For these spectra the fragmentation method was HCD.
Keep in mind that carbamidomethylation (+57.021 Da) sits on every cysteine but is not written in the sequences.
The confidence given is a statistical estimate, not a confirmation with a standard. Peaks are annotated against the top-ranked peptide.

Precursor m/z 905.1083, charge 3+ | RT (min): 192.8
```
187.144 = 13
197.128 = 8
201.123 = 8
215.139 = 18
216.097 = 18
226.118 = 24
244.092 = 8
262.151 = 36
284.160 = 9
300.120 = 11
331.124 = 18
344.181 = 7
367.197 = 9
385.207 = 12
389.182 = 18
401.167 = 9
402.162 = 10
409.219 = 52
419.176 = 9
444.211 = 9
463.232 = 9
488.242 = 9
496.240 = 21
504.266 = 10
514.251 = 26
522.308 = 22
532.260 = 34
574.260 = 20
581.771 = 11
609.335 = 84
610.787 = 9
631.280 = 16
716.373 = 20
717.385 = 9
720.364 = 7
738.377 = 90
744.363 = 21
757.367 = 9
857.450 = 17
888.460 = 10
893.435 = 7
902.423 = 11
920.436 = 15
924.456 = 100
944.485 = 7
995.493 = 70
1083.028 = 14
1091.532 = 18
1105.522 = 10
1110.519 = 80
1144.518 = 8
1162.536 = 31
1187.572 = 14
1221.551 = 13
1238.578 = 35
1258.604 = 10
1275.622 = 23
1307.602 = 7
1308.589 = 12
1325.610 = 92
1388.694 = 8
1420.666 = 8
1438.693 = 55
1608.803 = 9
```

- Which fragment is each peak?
  y2 (262.151); y3 (409.219); y4 (522.308); y5 (609.335); y6 (738.377); y7 (924.456); y8 (995.493); y9 (1110.519); y10 (1238.578); y11 (1325.610); y12 (1438.693); y14 (1608.803); y19^2 (1091.532); b2 (215.139); b5 (532.260); b7 (757.367); b8 (920.436); b10 (1105.522); b11 (1162.536); b12 (1275.622); b13 (1388.694); y6-H2O (720.364); y10-NH3 (1221.551); y10-H2O^2 (610.787); y11-H2O (1307.602); y11-NH3 (1308.589); b2-H2O (197.128); b3-H2O (284.160); b4-H2O (385.207); b5-H2O (514.251); b8-H2O (902.423); b11-H2O (1144.518); b12-NH3 (1258.604); a2 (187.144); a5 (504.266); int(LS) (201.123); int(SQ) (216.097); int(PQ) (226.118); int(QD) (244.092); int(SQD) (331.124); int(PQY) (389.182); int(SQDA) (402.162); int(TSTE) (419.176); int(LSQD) (444.211); int(PQYGQ) (574.260); int(PQYGQG) (631.280)

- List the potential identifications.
  LTSTEPQYGQGILSQDAWESLFSR - near certain

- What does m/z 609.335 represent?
  The peak at m/z 609.335 is y5: the last 5 residues (SLFSR), charge 1+.

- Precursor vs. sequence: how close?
  Referenced to the computed m/z of 905.1083, the error is 0.0 ppm.